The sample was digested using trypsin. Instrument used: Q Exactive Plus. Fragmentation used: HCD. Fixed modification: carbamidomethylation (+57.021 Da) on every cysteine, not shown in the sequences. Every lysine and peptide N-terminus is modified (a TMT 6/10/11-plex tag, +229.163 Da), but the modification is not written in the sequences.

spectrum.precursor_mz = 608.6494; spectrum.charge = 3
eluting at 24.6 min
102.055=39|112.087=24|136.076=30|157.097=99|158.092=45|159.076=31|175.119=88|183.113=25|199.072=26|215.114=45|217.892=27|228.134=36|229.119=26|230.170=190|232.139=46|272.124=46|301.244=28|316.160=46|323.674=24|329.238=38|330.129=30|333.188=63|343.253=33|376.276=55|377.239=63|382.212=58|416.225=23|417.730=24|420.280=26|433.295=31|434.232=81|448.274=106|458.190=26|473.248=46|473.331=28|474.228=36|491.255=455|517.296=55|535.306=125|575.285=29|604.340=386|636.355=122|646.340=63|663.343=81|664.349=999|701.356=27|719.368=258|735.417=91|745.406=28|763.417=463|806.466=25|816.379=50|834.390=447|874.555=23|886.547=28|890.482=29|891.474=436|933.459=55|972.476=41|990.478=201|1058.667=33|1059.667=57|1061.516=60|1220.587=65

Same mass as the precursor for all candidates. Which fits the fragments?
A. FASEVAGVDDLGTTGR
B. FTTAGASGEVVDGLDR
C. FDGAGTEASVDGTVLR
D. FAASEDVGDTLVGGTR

A = FASEVAGVDDLGTTGR. How many b and y ions does each candidate match? 18 for A, 3 for B, 2 for C and 4 for D.

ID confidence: secure
Peak labels:
- 102.055: imm. E
- 112.087: imm. R-NH3
- 157.097: internal GV
- 158.092: y1-NH3
- 159.076: internal AS
- 175.119: y1
- 215.114: y2-NH3
- 228.134: internal VAG
- 229.119: internal EV
- 230.170: cleaved tag
- 232.139: y2
- 272.124: internal GVD
- 316.160: y3-NH3
- 330.129: internal VDD
- 333.188: y3
- 377.239: b1
- 416.225: y4-H2O
- 420.280: a2
- 434.232: y4
- 448.274: b2
- 473.248: y5-H2O
- 474.228: y5-NH3
- 491.255: y5
- 517.296: b3-H2O
- 535.306: b3
- 604.340: y6
- 636.355: a4
- 646.340: b4-H2O
- 664.349: b4
- 701.356: y7-H2O
- 719.368: y7
- 735.417: a5
- 745.406: b5-H2O
- 763.417: b5
- 816.379: y8-H2O
- 834.390: y8
- 891.474: b7
- 933.459: y9
- 972.476: y10-H2O
- 990.478: y10
- 1061.516: y11
- 1220.587: b10